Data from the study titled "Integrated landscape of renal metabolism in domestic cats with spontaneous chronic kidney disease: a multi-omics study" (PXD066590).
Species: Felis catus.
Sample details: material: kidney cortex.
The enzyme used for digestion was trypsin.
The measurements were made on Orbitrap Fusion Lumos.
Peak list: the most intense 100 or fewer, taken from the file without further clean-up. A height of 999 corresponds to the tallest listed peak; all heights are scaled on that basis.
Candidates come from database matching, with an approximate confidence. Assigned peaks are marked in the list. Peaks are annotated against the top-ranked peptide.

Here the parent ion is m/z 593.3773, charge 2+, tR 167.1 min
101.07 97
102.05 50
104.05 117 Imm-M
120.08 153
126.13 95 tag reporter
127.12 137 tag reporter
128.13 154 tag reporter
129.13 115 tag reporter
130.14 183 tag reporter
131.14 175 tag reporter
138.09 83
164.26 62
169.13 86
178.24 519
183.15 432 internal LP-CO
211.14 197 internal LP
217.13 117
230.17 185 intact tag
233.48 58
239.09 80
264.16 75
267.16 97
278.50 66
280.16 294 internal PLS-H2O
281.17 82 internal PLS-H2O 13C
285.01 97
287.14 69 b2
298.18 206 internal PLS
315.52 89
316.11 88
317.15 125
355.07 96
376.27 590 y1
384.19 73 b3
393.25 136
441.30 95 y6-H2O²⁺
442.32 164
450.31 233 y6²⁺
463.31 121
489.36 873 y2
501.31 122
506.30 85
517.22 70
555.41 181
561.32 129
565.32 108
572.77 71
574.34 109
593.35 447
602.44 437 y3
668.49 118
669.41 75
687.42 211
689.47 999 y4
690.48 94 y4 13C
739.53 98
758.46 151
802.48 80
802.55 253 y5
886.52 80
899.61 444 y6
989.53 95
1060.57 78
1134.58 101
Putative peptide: (ac)-MLPLSLLK(tmt)
Certainty: confident
Modifications: acetylation on the N-terminus and a TMT 6/10/11-plex tag on K8 | Chemical formula: C53[13C]4H101N10[15N]O13S | Intensity explained: 57% | Bond coverage: 6 of 7 | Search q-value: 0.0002 | From protein: U6 snRNA-associated Sm-like protein LSm4 (LSM4, A0ABI7YM44) | Precursor neutral mass: 1184.740 Da | Residues whose order the peaks leave open: M1-L2